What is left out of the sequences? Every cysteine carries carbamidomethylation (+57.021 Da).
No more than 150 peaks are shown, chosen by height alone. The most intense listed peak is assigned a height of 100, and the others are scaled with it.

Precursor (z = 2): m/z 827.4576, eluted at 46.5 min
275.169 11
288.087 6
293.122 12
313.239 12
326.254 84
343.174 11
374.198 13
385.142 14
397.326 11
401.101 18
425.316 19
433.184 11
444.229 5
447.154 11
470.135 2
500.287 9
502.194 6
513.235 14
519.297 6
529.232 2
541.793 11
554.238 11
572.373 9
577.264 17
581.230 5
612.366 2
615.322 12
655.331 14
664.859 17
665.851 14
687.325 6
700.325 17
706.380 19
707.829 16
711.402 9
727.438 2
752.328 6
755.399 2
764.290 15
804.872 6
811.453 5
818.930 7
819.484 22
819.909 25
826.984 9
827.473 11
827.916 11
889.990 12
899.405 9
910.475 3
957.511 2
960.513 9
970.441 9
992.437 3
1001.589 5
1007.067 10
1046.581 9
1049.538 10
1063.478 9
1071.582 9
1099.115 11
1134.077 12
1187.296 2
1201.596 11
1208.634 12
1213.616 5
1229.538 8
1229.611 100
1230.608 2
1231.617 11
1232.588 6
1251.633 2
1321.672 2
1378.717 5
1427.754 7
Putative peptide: LLVVPGDDALSVEAQK, fairly high, 90%
PTMs: none
Chemical formula: C73H124N18O25
Mass error: +1.3 ppm
Explained intensity: 17%
Backbone bonds with an ion: 4 of 15
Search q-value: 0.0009
Neutral mass: 1652.901 Da
Order taken from the database: P5-D7, D8-A14, Q15-K16
Identified fragments:
275.169 → y2 +QK
960.513 → y9
1229.611 → y12 +PGD
1427.754 → y14 +VV
425.316 → b4
1230.608 → y12 iso1

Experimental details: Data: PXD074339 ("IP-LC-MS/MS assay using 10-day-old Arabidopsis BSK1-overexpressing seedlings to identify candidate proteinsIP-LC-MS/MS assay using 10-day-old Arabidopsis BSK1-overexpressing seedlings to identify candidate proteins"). The sample was sourced from Arabidopsis thaliana. Sample conditions: material: seedlings; time: 10 days; extract: anti-GFP immunoprecipitation. The digestion used trypsin. The fragmentation method was CID, and the measurements were made on timsTOF Pro.